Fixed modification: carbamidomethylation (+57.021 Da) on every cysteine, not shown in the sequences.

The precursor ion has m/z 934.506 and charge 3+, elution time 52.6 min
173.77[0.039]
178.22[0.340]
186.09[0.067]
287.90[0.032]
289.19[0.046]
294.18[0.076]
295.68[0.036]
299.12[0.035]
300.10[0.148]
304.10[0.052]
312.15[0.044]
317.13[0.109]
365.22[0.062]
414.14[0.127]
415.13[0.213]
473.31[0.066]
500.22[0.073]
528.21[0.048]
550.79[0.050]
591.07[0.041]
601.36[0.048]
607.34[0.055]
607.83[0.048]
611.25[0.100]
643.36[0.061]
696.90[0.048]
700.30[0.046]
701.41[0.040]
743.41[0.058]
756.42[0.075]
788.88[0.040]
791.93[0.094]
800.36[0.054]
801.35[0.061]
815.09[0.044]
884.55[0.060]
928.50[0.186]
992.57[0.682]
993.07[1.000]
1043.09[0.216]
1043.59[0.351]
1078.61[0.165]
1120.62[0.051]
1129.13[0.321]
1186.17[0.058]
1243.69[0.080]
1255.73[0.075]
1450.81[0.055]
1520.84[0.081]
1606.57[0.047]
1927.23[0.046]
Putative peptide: QGMDLTATPPVAVAGHSQGVLAVQALAAK, probability 0.90
Calculated monoisotopic mass: 2800.4905 Da
Matched intensity: 73%
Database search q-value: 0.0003
Protein match: Fatty acid synthase (MSMEI_4637, I7GCU8)
Organism: Mycolicibacterium smegmatis
Precursor neutral mass: 2800.496 Da
Stretches of unproven order: Q1-G2, D4-L5, P9-V13, A14-G15, S17-V20, L21-V23, A25-L26, A27-K29
Peaks accounted for:
173.77[0.039] [?]
178.22[0.340] [?]
186.09[0.067] [b2]
287.90[0.032] [?]
289.19[0.046] [y3]
294.18[0.076] [int. PPV]
295.68[0.036] [?]
299.12[0.035] [b3-H2O]
300.10[0.148] [b3-NH3]
304.10[0.052] [int. GMD]
312.15[0.044] [?]
317.13[0.109] [b3]
365.22[0.062] [int. PPVA]
414.14[0.127] [b4-H2O]
415.13[0.213] [b4-NH3]
473.31[0.066] [y5]
500.22[0.073] [?]
528.21[0.048] [b5-NH3]
550.79[0.050] [?]
591.07[0.041] [?]
601.36[0.048] [y6]
607.34[0.055] [?]
607.83[0.048] [?]
611.25[0.100] [?]
643.36[0.061] [?]
696.90[0.048] [y14++]
700.30[0.046] [?]
701.41[0.040] [?]
743.41[0.058] [?]
756.42[0.075] [?]
788.88[0.040] [?]
791.93[0.094] [?]
800.36[0.054] [b8-H2O]
801.35[0.061] [?]
815.09[0.044] [?]
884.55[0.060] [y9]
928.50[0.186] [prec-H2O+++]
992.57[0.682] [y21++]
993.07[1.000] [y21++ isotope]
1043.09[0.216] [y22++]
1043.59[0.351] [y22++ isotope]
1078.61[0.165] [y23++]
1120.62[0.051] [y24-NH3++]
1129.13[0.321] [y24++]
1186.17[0.058] [?]
1243.69[0.080] [?]
1255.73[0.075] [y13]
1450.81[0.055] [?]
1520.84[0.081] [y16]
1606.57[0.047] [?]
1927.23[0.046] [?]

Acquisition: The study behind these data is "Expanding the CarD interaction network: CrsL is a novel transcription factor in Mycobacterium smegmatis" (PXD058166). This one is from Mycolicibacterium smegmatis. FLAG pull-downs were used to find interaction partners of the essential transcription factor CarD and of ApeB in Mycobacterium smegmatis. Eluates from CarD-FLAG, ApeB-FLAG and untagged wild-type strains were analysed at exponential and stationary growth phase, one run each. Recorded for this sample: material: cells; genotype: ApeB-FLAG; treatment: anhydrotetracycline induction; dose: 10 ng/mL anhydrotetracycline; time: exponential phase (6 h); medium: Middlebrook 7H9 with 0.2% glycerol and 0.05% Tween 80; extract: anti-FLAG immunoprecipitation eluate. The digesting enzyme was trypsin. Spectra were recorded on Orbitrap Fusion Lumos using HCD fragmentation.